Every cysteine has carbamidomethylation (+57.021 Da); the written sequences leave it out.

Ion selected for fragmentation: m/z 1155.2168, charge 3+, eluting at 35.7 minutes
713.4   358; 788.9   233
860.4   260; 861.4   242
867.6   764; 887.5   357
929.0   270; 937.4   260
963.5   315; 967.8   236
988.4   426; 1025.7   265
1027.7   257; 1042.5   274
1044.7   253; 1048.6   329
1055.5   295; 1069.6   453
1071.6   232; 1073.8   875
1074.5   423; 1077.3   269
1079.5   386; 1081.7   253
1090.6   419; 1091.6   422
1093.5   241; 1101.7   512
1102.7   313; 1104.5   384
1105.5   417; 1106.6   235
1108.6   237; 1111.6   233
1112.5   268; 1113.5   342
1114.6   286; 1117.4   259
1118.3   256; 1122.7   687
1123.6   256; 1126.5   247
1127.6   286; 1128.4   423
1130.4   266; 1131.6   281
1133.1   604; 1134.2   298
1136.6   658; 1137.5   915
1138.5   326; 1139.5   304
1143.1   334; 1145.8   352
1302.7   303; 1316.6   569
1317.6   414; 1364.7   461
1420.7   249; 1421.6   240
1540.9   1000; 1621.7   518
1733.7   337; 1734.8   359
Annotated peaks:
713.4 → y(7)
887.5 → y(9) +SS
988.4 → y(10) +T
1101.7 → y(11) +L
1621.7 → y(17)
1025.7 → y(21)(2+)
1133.1 → y(23)(2+) +QS
1364.7 → y(27)(2+)
1540.9 → y(31)(2+)
1027.7 → y(31)(3+)
1112.5 → b(12)
1044.7 → b(22)(2+)
1122.7 → b(24)-H2O(2+)
1131.6 → b(24)(2+) or y(35)(3+)
1102.7 → y(11) isotope
Matches:
1. APGSAPAALCSESQSPAFLGTSSSTLTSSPHSGTSK (very likely)
Formula: C144H231N41O56S
Intensity explained: 28%
Bonds covered: 11 of 35
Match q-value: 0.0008
Observed mass: 3462.629 Da
Residues whose order the peaks leave open: A1-A5, P6-L9, C10-E12, Q14-S15, P16-L19, G20-S22, S23-T25, P30-K36

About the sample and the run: The sample: run type: standard; material: synthetic tryptic peptide pool. The instrument in this experiment was Orbitrap Fusion ETD; ions were fragmented by CID. Expect fragment mass errors of up to 0.5 m/z. Material: synthetic peptides.